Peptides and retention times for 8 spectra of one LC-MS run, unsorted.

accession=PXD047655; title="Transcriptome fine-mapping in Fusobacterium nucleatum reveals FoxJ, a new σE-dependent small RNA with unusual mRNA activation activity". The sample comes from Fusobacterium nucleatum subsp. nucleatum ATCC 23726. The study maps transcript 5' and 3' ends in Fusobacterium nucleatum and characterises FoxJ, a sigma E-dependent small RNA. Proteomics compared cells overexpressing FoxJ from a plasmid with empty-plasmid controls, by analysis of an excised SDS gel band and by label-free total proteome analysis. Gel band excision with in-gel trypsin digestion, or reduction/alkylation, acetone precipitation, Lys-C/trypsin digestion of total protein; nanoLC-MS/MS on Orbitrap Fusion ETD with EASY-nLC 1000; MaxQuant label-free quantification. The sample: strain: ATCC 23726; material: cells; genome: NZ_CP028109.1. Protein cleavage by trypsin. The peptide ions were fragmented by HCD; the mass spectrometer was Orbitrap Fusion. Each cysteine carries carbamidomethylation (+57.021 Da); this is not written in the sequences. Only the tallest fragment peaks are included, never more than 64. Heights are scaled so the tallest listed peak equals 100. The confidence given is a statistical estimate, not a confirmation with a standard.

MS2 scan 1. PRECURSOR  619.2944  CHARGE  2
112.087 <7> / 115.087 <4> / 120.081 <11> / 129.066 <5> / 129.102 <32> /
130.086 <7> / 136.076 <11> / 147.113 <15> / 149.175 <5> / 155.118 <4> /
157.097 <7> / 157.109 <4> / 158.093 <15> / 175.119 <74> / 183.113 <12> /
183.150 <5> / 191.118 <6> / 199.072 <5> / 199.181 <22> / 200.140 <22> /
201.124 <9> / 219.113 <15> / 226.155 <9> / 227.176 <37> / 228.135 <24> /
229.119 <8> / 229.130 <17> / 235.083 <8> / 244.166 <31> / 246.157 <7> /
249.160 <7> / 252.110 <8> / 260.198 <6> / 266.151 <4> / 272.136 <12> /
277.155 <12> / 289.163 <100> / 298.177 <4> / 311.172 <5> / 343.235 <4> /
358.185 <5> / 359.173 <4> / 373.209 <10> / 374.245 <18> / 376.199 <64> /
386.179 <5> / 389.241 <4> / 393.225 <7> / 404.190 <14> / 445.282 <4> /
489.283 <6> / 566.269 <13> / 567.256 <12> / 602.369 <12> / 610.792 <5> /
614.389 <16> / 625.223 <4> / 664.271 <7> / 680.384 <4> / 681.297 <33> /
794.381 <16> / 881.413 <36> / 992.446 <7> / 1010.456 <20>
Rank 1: AGVESLNYN(deam)NR
Chance of being right: 95%
Identified fragments:
m/z 112.087: immonium R-NH3
m/z 129.066: b2+
m/z 129.102: int GV-CO
m/z 136.076: immonium Y
m/z 157.097: int GV
m/z 157.109: y1-H2O+
m/z 158.093: y1-NH3+
m/z 175.119: y1+
m/z 183.113: int SL-H2O
m/z 200.140: a3+
m/z 201.124: int SL
m/z 228.135: b3+
m/z 229.119: int VE
m/z 272.136: y2-NH3+
m/z 289.163: y2+
m/z 386.179: y3-H2O+
m/z 404.190: y3+
m/z 567.256: y4+
m/z 664.271: y5-NH3+
m/z 681.297: y5+
m/z 794.381: y6+
m/z 881.413: y7+
m/z 992.446: y8-H2O+
m/z 1010.456: y8+
Retention time: 51.2 min

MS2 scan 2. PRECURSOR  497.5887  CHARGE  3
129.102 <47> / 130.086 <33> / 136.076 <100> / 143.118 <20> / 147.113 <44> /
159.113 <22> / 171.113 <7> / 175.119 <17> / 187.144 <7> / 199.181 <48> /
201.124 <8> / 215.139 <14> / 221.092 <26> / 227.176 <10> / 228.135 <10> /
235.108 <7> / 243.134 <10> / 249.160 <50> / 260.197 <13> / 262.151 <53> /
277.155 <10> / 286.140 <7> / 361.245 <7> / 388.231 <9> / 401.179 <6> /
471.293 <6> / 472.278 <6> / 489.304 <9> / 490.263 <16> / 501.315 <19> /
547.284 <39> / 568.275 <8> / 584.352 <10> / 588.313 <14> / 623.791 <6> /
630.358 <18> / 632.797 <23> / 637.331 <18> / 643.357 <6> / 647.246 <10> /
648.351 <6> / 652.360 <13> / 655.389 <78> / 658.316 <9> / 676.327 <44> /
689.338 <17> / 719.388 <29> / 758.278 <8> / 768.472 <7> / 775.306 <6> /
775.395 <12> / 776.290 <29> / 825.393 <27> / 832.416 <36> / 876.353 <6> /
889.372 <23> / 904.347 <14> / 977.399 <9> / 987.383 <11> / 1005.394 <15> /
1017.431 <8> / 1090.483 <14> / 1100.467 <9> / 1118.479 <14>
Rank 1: ILEMDREN(deam)QTIK
Chance of being right: 95%
Identified fragments:
m/z 129.102: y1-H2O+
m/z 130.086: y1-NH3+
m/z 147.113: y1+
m/z 199.181: a2+
m/z 227.176: b2+
m/z 260.197: y2+
m/z 361.245: y3+
m/z 471.293: y4-H2O+
m/z 472.278: y4-NH3+
m/z 489.304: y4+
m/z 568.275: y9++
m/z 623.791: y10-H2O++
m/z 632.797: y10++
m/z 689.338: y11++
Retention time: 52.5 min

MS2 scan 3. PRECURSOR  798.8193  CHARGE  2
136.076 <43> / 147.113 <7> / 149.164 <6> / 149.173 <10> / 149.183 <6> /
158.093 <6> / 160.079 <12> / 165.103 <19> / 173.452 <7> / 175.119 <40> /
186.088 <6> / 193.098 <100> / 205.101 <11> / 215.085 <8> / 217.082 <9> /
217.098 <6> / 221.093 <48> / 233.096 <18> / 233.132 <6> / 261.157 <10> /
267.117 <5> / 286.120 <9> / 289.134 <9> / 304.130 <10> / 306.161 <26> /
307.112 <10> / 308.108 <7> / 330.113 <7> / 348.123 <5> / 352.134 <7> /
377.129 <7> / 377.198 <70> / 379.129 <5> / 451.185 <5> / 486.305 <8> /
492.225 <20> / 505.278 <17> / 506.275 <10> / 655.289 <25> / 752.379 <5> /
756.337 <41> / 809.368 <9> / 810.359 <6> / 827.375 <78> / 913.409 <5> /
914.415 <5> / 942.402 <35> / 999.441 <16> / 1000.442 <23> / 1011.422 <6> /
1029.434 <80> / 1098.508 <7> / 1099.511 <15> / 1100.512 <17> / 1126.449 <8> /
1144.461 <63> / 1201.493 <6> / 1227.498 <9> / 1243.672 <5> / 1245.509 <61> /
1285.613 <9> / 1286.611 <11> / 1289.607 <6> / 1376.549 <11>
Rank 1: GYMTN(deam)SDATYDAMR
Chance of being right: 99%
Identified fragments:
m/z 136.076: immonium Y
m/z 158.093: y1-NH3+
m/z 175.119: y1+
m/z 193.098: a2+
m/z 205.101: int MT-CO
m/z 215.085: int MT-H2O
m/z 217.082: int TN(deam)
m/z 221.093: b2+
m/z 233.096: int MT
m/z 289.134: y2-NH3+
m/z 306.161: y2+
m/z 330.113: int MTN(deam)-H2O
m/z 348.123: int MTN(deam)
m/z 352.134: b3+
m/z 377.198: y3+
m/z 451.185: int DATY
m/z 492.225: y4+
m/z 655.289: y5+
m/z 756.337: y6+
m/z 809.368: y7-H2O+
m/z 827.375: y7+
m/z 942.402: y8+
m/z 1011.422: y9-H2O+
m/z 1029.434: y9+
m/z 1126.449: y10-H2O+
m/z 1144.461: y10+
m/z 1227.498: y11-H2O+
m/z 1245.509: y11+
m/z 1376.549: y12+
Retention time: 63.1 min

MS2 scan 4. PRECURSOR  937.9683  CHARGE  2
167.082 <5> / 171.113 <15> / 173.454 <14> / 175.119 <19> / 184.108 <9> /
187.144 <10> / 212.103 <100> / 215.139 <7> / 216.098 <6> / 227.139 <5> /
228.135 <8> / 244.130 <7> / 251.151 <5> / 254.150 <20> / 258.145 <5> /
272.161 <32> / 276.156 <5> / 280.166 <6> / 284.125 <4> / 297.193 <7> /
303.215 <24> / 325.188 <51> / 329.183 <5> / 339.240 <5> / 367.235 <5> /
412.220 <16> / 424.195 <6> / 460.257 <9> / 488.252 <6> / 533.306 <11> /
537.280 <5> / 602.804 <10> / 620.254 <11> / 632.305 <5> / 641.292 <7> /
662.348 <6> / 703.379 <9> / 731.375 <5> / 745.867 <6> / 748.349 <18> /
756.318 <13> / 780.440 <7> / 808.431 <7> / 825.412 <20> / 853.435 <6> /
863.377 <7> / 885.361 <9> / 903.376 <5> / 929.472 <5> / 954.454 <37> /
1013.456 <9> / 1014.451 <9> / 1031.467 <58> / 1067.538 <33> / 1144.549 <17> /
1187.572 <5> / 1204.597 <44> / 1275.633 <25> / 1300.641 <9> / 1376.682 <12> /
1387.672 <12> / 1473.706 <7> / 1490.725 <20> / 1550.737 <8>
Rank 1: PNIYSGVLPADKNDDEK
Chance of being right: 90%
Identified fragments:
m/z 184.108: a2+
m/z 212.103: b2+
m/z 244.130: int SGV
m/z 258.145: y2-H2O+
m/z 276.156: y2+
m/z 284.125: int PAD
m/z 297.193: a3+
m/z 325.188: b3+
m/z 367.235: int GVLP
m/z 412.220: int PADK
m/z 460.257: a4+
m/z 488.252: b4+
m/z 620.254: y5+
m/z 632.305: b6+
m/z 641.292: int PADKND
m/z 703.379: a7+
m/z 731.375: b7+
m/z 748.349: y6+
m/z 863.377: y7+
m/z 1013.456: y9-H2O+
m/z 1014.451: y9-H2O+ M+1
m/z 1031.467: y9+
m/z 1144.549: y10+
m/z 1300.641: y12+
m/z 1387.672: y13+
m/z 1550.737: y14+
Retention time: 63.1 min

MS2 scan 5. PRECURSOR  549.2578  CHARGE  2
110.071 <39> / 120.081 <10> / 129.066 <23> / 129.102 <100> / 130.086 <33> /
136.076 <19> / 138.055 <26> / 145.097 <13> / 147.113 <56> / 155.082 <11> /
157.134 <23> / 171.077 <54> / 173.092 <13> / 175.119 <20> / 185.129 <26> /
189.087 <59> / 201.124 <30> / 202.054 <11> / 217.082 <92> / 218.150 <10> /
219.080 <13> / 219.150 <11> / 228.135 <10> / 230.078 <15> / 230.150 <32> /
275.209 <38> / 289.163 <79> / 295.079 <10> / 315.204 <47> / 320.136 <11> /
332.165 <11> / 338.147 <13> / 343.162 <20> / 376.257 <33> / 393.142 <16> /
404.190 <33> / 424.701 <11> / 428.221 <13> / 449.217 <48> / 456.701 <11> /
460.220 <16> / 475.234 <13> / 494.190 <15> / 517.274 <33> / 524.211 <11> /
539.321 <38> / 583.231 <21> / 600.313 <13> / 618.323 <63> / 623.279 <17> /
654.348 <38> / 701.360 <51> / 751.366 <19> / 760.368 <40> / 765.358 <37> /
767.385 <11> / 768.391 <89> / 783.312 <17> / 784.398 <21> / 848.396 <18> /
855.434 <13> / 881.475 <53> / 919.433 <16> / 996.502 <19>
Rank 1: AEHGEVCPAK
Chance of being right: 99%
Identified fragments:
m/z 110.071: immonium H
m/z 129.102: y1-H2O+
m/z 130.086: y1-NH3+
m/z 147.113: y1+
m/z 173.092: a2+
m/z 201.124: y2-NH3+
m/z 218.150: y2+
m/z 315.204: y3+
m/z 320.136: b3-H2O+
m/z 338.147: b3+
m/z 449.217: y8++
m/z 475.234: y4+
m/z 524.211: b5+
m/z 623.279: b6+
m/z 760.368: y7+
m/z 783.312: b7+
Retention time: 37.0 min

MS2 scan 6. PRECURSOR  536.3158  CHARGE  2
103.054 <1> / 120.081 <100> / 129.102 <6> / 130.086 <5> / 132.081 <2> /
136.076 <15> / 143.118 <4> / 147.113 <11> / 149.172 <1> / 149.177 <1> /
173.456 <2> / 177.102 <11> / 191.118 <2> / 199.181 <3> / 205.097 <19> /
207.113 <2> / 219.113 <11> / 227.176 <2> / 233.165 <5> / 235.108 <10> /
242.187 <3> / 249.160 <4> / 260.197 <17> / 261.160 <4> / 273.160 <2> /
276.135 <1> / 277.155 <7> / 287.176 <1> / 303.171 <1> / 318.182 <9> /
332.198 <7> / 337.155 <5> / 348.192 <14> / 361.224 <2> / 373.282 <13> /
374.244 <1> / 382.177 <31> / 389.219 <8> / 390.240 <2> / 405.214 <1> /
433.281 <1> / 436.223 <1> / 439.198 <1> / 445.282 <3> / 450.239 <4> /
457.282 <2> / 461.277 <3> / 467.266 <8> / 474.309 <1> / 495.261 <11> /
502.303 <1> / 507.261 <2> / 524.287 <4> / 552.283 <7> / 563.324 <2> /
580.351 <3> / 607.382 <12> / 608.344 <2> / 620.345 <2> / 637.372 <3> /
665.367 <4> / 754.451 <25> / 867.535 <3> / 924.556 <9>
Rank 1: FGIFAYLLK
Chance of being right: 99%
Identified fragments:
m/z 120.081: immonium F
m/z 129.102: y1-H2O+
m/z 130.086: y1-NH3+
m/z 136.076: immonium Y
m/z 147.113: y1+
m/z 177.102: a2+
m/z 191.118: int FA-CO
m/z 199.181: int LL-CO
m/z 205.097: b2+
m/z 207.113: int AY-CO
m/z 219.113: int FA
m/z 227.176: int LL
m/z 233.165: int IF-CO
m/z 235.108: int AY
m/z 242.187: y2-H2O+
m/z 249.160: int YL-CO
m/z 260.197: y2+
m/z 261.160: int IF
m/z 277.155: int YL
m/z 318.182: b3+
m/z 332.198: int IFA
m/z 348.192: int AYL
m/z 373.282: y3+
m/z 382.177: int FAY
m/z 389.219: int GIFA
m/z 390.240: int YLL
m/z 461.277: int AYLL
m/z 495.261: int IFAY
m/z 607.382: y5+
m/z 754.451: y6+
m/z 867.535: y7+
m/z 924.556: y8+
Retention time: 122.8 min

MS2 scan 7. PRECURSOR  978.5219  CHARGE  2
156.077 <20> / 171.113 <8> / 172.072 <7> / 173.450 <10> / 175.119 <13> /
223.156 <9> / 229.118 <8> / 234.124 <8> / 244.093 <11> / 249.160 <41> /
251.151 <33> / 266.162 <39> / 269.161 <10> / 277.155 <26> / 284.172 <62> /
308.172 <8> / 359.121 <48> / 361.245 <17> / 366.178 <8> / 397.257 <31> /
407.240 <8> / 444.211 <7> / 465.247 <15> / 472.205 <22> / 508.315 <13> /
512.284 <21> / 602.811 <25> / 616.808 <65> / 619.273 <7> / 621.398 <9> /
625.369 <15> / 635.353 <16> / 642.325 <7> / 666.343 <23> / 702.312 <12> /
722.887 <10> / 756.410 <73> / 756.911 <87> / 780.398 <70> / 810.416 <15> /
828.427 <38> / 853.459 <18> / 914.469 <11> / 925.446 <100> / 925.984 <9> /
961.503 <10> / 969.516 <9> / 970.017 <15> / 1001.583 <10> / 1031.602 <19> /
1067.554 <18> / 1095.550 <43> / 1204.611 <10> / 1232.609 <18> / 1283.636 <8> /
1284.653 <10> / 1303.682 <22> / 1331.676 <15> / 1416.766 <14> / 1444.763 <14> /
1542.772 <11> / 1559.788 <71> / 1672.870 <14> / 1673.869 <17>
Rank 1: YIFTERN(deam)GIHVIDLHK
Chance of being right: 99%
Identified fragments:
m/z 171.113: int GI
m/z 223.156: int IH-CO
m/z 229.118: int ID
m/z 249.160: a2+
m/z 251.151: int IH
m/z 266.162: y2-H2O+
m/z 277.155: b2+
m/z 284.172: y2+
m/z 308.172: int GIH
m/z 366.178: int DLH
m/z 397.257: y3+
m/z 407.240: int GIHV
m/z 465.247: int HVID
m/z 512.284: y4+
m/z 616.808: b10++
m/z 625.369: y5+
m/z 666.343: b11++
m/z 722.887: b12++
m/z 780.398: b13++
m/z 810.416: b6+
m/z 828.427: b14-NH3++
m/z 925.446: b7+
m/z 969.516: parent-H2O++
m/z 970.017: parent-NH3++
m/z 1031.602: y9+
m/z 1067.554: a9+
m/z 1095.550: b9+
m/z 1204.611: a10+
m/z 1232.609: b10+
m/z 1303.682: a11+
m/z 1331.676: b11+
m/z 1416.766: a12+
m/z 1444.763: b12+
m/z 1542.772: b13-NH3+
m/z 1559.788: b13+
m/z 1672.870: b14+
m/z 1673.869: b14+ M+1
Retention time: 77.2 min

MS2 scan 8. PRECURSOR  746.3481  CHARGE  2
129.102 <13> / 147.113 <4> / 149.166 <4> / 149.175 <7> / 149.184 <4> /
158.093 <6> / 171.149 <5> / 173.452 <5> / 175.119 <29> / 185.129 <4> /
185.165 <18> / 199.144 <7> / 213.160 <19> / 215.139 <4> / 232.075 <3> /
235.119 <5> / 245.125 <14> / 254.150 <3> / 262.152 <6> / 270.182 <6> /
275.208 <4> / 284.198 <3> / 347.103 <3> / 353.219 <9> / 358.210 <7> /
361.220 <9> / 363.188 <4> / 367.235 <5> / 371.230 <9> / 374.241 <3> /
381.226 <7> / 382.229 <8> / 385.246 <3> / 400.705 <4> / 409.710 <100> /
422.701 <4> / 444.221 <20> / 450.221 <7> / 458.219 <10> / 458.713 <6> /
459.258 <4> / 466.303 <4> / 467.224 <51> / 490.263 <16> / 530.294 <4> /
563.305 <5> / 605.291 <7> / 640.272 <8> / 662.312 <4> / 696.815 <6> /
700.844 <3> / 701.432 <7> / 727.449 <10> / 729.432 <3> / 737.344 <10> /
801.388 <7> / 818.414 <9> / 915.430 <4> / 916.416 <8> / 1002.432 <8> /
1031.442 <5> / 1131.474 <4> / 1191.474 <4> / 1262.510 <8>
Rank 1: VLACDN(deam)GRDEVSR
Chance of being right: 99%
Identified fragments:
m/z 158.093: y1-NH3+
m/z 175.119: y1+
m/z 185.129: int LA
m/z 185.165: a2+
m/z 213.160: b2+
m/z 232.075: int AC
m/z 245.125: y2-NH3+
m/z 262.152: y2+
m/z 284.198: b3+
m/z 347.103: int ACD
m/z 361.220: y3+
m/z 400.705: y7-H2O++
m/z 409.710: y7++
m/z 458.219: y8-H2O++
m/z 458.713: y8-NH3++
m/z 467.224: y8++
m/z 490.263: y4+
m/z 605.291: y5+
m/z 640.272: y11++
m/z 696.815: y12++
m/z 737.344: parent-H2O++
m/z 801.388: y7-NH3+
m/z 818.414: y7+
m/z 915.430: y8-H2O+
m/z 916.416: y8-NH3+
m/z 1002.432: b9+
m/z 1031.442: y9-NH3+
m/z 1131.474: b10+
m/z 1191.474: y10-NH3+
m/z 1262.510: y11-NH3+
Retention time: 36.1 min